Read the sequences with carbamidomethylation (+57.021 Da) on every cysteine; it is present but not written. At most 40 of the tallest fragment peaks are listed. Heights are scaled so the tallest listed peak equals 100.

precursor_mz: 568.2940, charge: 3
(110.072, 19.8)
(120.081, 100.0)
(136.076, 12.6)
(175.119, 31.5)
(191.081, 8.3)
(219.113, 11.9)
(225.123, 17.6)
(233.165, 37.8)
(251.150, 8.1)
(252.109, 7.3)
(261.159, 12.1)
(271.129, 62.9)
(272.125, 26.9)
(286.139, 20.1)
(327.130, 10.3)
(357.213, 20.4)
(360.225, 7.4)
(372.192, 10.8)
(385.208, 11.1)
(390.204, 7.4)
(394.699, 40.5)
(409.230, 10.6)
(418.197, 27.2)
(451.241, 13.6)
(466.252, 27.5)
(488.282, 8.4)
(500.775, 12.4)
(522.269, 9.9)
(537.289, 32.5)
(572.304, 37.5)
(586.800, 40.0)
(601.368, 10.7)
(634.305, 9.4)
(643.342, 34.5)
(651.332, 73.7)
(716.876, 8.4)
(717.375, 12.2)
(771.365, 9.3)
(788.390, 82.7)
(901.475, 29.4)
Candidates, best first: {"[+42.0106]-DLFIGDVIHNAGPHR": 0.99}
Mods: acetylation on the N-terminus | Molecular formula: C76H115N23O22 | Calculated mass: 1701.8587 Da | Intensity explained: 83% | Cleavages seen: 11 of 14 | Protein match: N-acetyllactosaminide beta-1,3-N-acetylglucosaminyltransferase 2 (B3GNT2, Q9NY97) | Protein positions: 269-283 | Neutral mass: 1701.860 Da | Stretches of unproven order: D1-L2, G5-D6, P13-H14
Ions assigned:
mz,ion
110.072,imm. H
120.081,imm. F
175.119,y1
233.165,internal-LF-CO
251.150,internal-IH
252.109,internal-HN
261.159,internal-LF
271.129,b2
272.125,internal-GDV
286.139,internal-IGD
385.208,internal-IGDV
390.204,a3
394.699,y7 2+
409.230,y3
418.197,b3
451.241,y8 2+
466.252,y4
500.775,y9 2+
537.289,y5
586.800,y11 2+
634.305,y6-NH3
643.342,y12 2+
651.332,y6
716.876,y13 2+
717.375,y13 2+ iso1
771.365,y7-NH3
788.390,y7
901.475,y8

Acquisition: Organism of origin: Homo sapiens. The proteins underwent trypsin digestion. These are HCD spectra.